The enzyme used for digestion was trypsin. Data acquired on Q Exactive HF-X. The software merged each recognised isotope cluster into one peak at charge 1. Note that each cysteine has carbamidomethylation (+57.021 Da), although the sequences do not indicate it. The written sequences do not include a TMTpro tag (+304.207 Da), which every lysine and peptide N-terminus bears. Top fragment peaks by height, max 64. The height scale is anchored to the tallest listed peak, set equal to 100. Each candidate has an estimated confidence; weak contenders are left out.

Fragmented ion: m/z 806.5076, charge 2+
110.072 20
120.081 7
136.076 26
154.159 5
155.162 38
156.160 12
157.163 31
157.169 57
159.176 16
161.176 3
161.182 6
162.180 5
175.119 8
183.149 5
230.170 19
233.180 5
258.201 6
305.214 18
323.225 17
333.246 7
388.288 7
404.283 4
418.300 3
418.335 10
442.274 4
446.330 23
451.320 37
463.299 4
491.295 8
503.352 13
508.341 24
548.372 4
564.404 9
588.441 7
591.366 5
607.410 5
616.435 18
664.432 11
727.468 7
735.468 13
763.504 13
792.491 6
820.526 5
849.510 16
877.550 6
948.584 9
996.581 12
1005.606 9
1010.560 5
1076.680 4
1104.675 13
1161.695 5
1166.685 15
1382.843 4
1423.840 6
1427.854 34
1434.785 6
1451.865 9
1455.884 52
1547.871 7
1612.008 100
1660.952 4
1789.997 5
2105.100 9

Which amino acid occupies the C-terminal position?
K = lysine.

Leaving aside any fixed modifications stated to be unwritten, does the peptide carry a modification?
No reportable modification.

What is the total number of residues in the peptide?
A total of 11 residues.

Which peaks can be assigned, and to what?
parent (1612.008), y1 (451.320), y2 (508.341), tag ion (305.214), y5 (735.468), b9 (1104.675), b2 (503.352), y4 (664.432), b7 (948.584), b8 (1005.606), F immonium (120.081), b6 (877.550), y3 (607.410), b10 (1161.695), b1 (404.283), a9 (1076.680)

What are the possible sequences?
VVVFGAAGVGK
Reliability: 90%
Runners-up: VVVFAGAGVGK (10%)
The peaks leave doubt about the order of one residue pair.